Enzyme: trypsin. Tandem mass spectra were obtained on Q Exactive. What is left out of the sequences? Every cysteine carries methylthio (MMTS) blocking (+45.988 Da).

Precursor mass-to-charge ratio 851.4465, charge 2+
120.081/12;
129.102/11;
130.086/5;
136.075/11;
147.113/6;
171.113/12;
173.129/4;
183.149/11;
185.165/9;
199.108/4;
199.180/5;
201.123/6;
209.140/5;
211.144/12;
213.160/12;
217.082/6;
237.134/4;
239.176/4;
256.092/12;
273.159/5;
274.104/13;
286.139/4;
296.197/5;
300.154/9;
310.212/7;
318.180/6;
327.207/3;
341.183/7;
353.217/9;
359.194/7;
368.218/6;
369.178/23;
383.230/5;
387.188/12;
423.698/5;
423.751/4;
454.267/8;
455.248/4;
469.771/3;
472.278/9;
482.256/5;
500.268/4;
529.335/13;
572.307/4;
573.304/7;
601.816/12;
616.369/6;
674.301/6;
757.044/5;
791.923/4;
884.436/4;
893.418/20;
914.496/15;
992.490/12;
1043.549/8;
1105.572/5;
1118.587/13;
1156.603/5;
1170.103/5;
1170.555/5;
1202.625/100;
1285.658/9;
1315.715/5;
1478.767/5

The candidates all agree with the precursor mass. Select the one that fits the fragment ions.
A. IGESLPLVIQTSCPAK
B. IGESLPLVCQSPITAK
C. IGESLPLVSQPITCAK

B

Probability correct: 0.99
Peaks accounted for: y11 1202.625 | b4-H2O 369.178 | y8 893.418 | y5 529.335 | int(GES) 274.104 | int(LV) 213.160 | b4 387.188 | y11²⁺ 601.816 | b2 171.113 | y9 992.490 | int(GES-H2O) 256.092 | int(LP) 211.144 | int(LP-CO) 183.149 | y1-H2O 129.102 | a5 472.278 | b3 300.154 | int(LV-CO) 185.165 | int(PLV) 310.212 | a4 359.194 | y6 616.369 | int(PLVCQS) 674.301 | int(ES) 217.082 | y2-NH3 201.123 | y1 147.113 | y10 1105.572 | int(PITA) 383.230 | y1-NH3 130.086 | b5-H2O 482.256 | y12 1315.715 | b5 500.268